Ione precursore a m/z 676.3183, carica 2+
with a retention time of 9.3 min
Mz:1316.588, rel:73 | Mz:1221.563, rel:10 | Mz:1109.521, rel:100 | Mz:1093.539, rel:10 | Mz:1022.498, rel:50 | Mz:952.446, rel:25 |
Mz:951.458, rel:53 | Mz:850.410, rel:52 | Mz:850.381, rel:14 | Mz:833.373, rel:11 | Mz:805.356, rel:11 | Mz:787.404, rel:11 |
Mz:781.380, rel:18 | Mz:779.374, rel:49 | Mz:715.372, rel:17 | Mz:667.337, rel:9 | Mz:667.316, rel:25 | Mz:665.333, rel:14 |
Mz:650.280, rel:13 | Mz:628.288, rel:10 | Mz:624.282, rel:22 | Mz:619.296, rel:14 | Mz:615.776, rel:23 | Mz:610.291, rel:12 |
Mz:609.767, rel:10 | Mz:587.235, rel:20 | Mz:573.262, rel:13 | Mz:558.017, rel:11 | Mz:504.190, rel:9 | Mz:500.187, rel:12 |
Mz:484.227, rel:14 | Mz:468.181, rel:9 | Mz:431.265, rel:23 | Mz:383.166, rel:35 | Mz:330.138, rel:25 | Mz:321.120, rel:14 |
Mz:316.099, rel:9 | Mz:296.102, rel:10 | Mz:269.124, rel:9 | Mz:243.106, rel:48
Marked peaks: 243.106 (b2); 330.138 (b3); 383.166 (b4-H2O); 431.265 (y4); 573.262 (b6); 610.291 (y12-H2O(2+)); 619.296 (y12(2+)); 665.333 (y6); 667.316 (parent-H2O(2+)); 715.372 (y7-CH4SO); 779.374 (y7); 833.373 (y8-NH3); 850.410 (y8); 951.458 (y9); 1022.498 (y10); 1109.521 (y11)
First choice: NQSATANSM[Oxidation]NAVK
ID confidence: high, 99%
Mods: oxidation on M9
Molecular formula: C52H90N18O22S
Share of listed intensity explained: 59%
Cleavages seen: 8 of 12
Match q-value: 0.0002
Source protein: Flagellin FljN (fljN, O52530)
Protein positions: 54-66
Protein's organism: Caulobacter vibrioides
Residues whose order the peaks leave open: S8-M9, N10-K13

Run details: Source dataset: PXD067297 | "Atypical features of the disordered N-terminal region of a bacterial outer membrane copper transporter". Material from Caulobacter vibrioides NA1000 was analysed. Recorded for this sample: strain: NA1000; medium: PYE. Digested with trypsin. Data were collected on timsTOF Pro.